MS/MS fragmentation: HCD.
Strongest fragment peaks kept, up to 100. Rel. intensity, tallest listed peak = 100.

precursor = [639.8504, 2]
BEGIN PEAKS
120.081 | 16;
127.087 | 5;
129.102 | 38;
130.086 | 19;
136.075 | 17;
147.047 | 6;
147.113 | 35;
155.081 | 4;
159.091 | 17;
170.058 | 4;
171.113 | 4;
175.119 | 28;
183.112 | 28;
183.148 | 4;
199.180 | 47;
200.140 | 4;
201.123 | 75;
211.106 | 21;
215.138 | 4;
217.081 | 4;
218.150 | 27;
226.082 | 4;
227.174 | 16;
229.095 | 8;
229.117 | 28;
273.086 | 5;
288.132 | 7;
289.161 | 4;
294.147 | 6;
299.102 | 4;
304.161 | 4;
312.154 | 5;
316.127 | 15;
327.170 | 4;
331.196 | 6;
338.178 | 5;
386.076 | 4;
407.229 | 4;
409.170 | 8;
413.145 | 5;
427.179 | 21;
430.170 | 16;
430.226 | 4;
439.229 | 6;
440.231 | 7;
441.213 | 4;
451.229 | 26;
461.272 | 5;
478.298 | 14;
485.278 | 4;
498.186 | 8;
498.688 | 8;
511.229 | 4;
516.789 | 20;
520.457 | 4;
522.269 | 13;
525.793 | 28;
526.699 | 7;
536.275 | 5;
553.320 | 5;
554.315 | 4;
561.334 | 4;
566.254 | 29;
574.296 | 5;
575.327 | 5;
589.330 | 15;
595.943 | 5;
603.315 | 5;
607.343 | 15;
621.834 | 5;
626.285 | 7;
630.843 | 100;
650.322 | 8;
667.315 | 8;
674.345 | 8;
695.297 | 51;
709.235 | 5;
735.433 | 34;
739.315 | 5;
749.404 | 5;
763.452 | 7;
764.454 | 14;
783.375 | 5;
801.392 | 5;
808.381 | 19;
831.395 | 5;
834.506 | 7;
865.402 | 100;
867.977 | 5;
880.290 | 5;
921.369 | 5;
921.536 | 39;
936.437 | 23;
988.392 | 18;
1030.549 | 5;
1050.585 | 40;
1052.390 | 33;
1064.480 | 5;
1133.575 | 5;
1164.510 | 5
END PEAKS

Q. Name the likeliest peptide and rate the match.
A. EVESVKEFLAK
Reliability: 0.99

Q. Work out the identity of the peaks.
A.
147.11,y1+
218.15,y2+
478.30,y4+
607.34,y5+
735.43,y6+
834.51,y7+
921.54,y8+
461.27,y8++
1050.59,y9+
525.79,y9++
575.33,y10++
229.12,b2+
801.39,b7+
129.10,y1-H2O+
130.09,y1-NH3+
200.14,y2-H2O+
589.33,y5-H2O+
516.79,y9-H2O++
211.11,b2-H2O+
427.18,b4-H2O+
783.38,b7-H2O+
522.27,b9-H2O++
201.12,a2+
630.84,parent-H2O++
217.08,int ES
120.08,immonium F

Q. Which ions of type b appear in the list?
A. b2 and b7.

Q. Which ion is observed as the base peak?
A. Assignment for m/z 630.843: parent-H2O++, i.e. the whole peptide after loss of water.

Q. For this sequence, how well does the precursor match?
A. We calculate m/z 639.8506, so the error is -0.4 ppm.